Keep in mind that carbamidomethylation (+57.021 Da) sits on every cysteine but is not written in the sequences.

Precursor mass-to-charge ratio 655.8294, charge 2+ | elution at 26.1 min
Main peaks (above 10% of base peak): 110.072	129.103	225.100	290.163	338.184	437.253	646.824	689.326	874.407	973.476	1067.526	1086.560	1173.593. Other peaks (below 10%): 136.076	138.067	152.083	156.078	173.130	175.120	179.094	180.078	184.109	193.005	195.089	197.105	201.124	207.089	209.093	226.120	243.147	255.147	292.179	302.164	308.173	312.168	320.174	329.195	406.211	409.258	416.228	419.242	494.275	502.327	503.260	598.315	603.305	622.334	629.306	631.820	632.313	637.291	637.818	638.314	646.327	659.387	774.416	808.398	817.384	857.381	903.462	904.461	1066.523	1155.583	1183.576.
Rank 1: HSLVGQGQ[+0.9840]SSGPR 99%
Modified residues: deamidation on Q8
Molecular formula: C53H87N19O20
Theoretical neutral mass: 1309.6375 Da
Mass error: +5.2 ppm
Backbone bonds with an ion: 10 of 12
Taxon: Homo sapiens
Marked peaks:
ion	m/z
y1 +R	175.120
y3 +GP	329.195
y4 +S	416.228
y5 +S	503.260
y7 +GQ[+0.9840]	689.326
y8 +Q	817.384
y9 +G	874.407
y10 +V	973.476
y11 +L	1086.560
y12 +S	1173.593
b2 +HS	225.100
b3 +L	338.184
b4 +V	437.253
b5 +G	494.275
b6 +Q	622.334
b8 +GQ[+0.9840]	808.398
y2-NH3	255.147
y3-NH3	312.168
y9-NH3	857.381
y12-H2O	1155.583
b2-H2O	207.089
b3-H2O	320.174
b4-H2O	419.242
a2	197.105
a4	409.258
parent-H2O²⁺	646.824
internal-SL-CO	173.130
internal-SL	201.124
imm. H	110.072

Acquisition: Organism(s): Homo sapiens. Recorded for this sample: material: saliva; clinical group: healthy; fraction: 7. Digestion protease: trypsin. Fragmentation method: HCD.